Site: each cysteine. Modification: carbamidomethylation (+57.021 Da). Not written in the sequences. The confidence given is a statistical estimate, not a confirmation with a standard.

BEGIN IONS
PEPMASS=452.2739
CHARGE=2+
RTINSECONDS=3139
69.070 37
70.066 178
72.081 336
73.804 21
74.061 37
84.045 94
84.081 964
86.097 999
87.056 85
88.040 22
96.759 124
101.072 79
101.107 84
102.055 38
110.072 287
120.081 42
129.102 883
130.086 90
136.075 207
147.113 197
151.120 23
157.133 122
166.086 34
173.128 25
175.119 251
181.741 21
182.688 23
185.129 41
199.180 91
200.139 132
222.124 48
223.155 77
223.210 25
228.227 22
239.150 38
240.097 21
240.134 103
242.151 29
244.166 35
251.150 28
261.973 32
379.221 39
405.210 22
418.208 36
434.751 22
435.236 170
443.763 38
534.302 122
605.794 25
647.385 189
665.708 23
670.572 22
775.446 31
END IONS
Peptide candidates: {"KQIVPYR": "98%"}
Theoretical neutral mass: 902.5338 Da
Precursor error: -0.6 ppm
Matched intensity: 58%
Backbone bonds with an ion: 5 of 6
Protein match: Large ribosomal subunit protein uL22 (TRIADDRAFT_37007, B3RI23)
Precursor neutral mass: 902.533 Da
Identified fragments:
175.119	y1+
435.236	y3+
534.302	y4+
647.385	y5+
775.446	y6+
418.208	y3-NH3+
239.150	b2-H2O+
240.134	b2-NH3+
101.107	a1+
443.763	p-NH3++
242.151	internal-QI
70.066	imm(P)
72.081	imm(V)
84.045	imm(Q-NH3)
84.081	imm(K-NH3)
86.097	imm(L/I)
101.072	imm(Q)
136.075	imm(Y)

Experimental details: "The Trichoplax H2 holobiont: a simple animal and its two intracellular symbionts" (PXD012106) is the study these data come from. The sample is from Trichoplax sp. H2. Conditions of this sample: material: whole animals. Digestion: trypsin. The instrument in this experiment was Q Exactive; ions were fragmented by HCD.